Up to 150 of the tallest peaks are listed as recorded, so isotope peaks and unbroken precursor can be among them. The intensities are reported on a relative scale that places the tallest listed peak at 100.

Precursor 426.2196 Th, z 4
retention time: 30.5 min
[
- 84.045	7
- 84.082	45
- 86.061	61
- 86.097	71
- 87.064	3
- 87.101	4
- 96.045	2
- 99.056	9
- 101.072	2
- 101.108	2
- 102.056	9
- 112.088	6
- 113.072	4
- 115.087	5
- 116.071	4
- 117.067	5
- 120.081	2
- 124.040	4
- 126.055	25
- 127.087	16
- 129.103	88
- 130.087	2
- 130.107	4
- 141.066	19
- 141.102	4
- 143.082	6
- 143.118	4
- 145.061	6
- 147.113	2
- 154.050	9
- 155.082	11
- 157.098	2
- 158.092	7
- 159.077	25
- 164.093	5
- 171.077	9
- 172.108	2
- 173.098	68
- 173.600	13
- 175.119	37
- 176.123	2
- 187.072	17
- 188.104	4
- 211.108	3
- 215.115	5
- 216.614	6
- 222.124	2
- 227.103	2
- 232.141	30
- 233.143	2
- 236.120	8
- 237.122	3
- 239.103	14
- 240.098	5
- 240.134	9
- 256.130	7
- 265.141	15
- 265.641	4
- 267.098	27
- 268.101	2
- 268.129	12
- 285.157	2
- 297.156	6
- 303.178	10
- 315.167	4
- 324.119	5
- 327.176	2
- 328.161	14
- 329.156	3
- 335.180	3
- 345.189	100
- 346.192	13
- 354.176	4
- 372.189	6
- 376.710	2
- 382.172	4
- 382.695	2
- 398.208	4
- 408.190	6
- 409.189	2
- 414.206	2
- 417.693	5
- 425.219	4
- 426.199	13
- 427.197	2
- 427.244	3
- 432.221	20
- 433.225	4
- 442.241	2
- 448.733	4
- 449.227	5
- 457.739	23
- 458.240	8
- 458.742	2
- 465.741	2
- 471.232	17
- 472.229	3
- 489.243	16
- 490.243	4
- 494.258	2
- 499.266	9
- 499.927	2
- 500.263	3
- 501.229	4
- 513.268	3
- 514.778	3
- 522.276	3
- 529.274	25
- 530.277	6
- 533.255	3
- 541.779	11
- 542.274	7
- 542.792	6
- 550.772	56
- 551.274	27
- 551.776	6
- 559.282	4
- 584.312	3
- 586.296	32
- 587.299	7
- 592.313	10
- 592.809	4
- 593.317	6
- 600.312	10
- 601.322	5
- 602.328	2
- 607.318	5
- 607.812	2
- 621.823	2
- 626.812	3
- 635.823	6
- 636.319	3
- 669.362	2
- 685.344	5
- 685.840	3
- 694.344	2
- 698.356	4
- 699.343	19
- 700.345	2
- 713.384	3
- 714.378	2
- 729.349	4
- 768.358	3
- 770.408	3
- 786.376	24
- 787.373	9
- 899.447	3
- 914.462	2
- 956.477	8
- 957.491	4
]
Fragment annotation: 175.119 y1 +R, 232.141 y2 +G, 345.189 y3 +P[Oxidation], 173.098 y3²⁺, 432.221 y4 +S, 216.614 y4²⁺, 489.243 y5 +G, 465.741 y9²⁺, 187.072 b2 +GE, 315.167 b3 +K, 372.189 b4 +G, 501.229 b5 +E, 550.772 b11²⁺, 607.318 b12²⁺ +I, 635.823 b13²⁺ +G, 158.092 y1-NH3, 215.115 y2-NH3, 327.176 y3-H2O, 328.161 y3-NH3, 414.206 y4-H2O, 471.232 y5-H2O, 236.120 y5-H2O²⁺, 584.312 y6-H2O, 699.343 y7-H2O, 592.313 y12-H2O²⁺, 685.344 y14-H2O²⁺, 297.156 b3-H2O, 354.176 b4-H2O, 159.077 a2, 117.067 int. GS-CO, 143.082 int. P[Oxidation]G-CO, 145.061 int. GS, 171.077 int. P[Oxidation]G, 329.156 int. RGD, 442.241 int. LRGD, 84.045 imm. E-H2O, 84.082 imm. K-NH3, 86.097 imm. L/I, 101.108 imm. K, 102.056 imm. E, 112.088 imm. R-NH3, 87.101 imm. L/I iso1, 173.600 y3²⁺ iso1, 176.123 y1 iso1, 233.143 y2 iso1, 346.192 y3 iso1, 433.225 y4 iso1, 490.243 y5 iso1, 551.274 b11²⁺ iso1, 551.776 b11²⁺ iso2, 685.840 y14-H2O²⁺ iso1, 700.345 y7-H2O iso1
Candidate: GEKGETGLRGDIGSP[Oxidation]GR, 90%
Monoisotopic mass: 1700.8442 Da
Precursor error: +3.0 ppm
Intensity explained: 50%
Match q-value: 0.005
Neutral mass: 1700.849 Da

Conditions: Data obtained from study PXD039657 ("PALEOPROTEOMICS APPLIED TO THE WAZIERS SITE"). Sample conditions: material: ancient bone (Pleistocene); extract: eFASP tryptic digest. The protease used was trypsin. Note that the instrument was Q Exactive Plus.